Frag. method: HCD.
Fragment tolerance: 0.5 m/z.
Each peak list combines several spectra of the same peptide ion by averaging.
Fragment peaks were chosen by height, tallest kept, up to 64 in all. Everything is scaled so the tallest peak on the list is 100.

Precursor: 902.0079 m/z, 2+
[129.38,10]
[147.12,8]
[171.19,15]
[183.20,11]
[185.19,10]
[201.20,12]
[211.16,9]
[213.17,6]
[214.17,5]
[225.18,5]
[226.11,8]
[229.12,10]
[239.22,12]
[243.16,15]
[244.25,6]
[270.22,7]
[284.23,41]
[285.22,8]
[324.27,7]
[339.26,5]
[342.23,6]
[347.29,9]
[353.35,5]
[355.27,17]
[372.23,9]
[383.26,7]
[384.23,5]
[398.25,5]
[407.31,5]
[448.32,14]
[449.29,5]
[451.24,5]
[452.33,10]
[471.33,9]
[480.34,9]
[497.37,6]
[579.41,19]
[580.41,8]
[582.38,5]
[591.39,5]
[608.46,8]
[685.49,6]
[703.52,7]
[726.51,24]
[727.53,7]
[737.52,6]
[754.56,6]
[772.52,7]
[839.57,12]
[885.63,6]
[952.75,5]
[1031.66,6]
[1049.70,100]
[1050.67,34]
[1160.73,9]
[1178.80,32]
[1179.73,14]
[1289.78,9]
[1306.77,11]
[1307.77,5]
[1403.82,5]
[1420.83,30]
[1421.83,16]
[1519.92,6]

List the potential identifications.
IGLVNQEPLLFMTSIK [very strong, 99%]

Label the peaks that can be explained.
m/z 147.12: y1
m/z 171.19: b2
m/z 243.16: y2-17
m/z 284.23: b3
m/z 347.29: y3
m/z 355.27: a4
m/z 383.26: b4
m/z 448.32: y4
m/z 449.29: y4+i
m/z 480.34: b5-17
m/z 497.37: b5
m/z 579.41: y5
m/z 580.41: y5+i
m/z 608.46: b6-17
m/z 726.51: y6
m/z 727.53: y6+i
m/z 737.52: b7-17
m/z 754.56: b7
m/z 839.57: y7
m/z 952.75: y8
m/z 1031.66: y9-18
m/z 1049.70: y9
m/z 1050.67: y9+i
m/z 1160.73: y10-18
m/z 1178.80: y10
m/z 1179.73: y10+i
m/z 1289.78: y11-17
m/z 1306.77: y11
m/z 1307.77: y11+i
m/z 1403.82: y12-17
m/z 1420.83: y12
m/z 1421.83: y12+i
m/z 1519.92: y13

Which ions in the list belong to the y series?
y1, y3, y4, y5, y6, y7, y8, y9, y10, y11, y12 and y13.

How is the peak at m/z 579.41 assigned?
m/z 579.41 is labelled y5, which refers to the last 5 residues (MTSIK), charge 1+.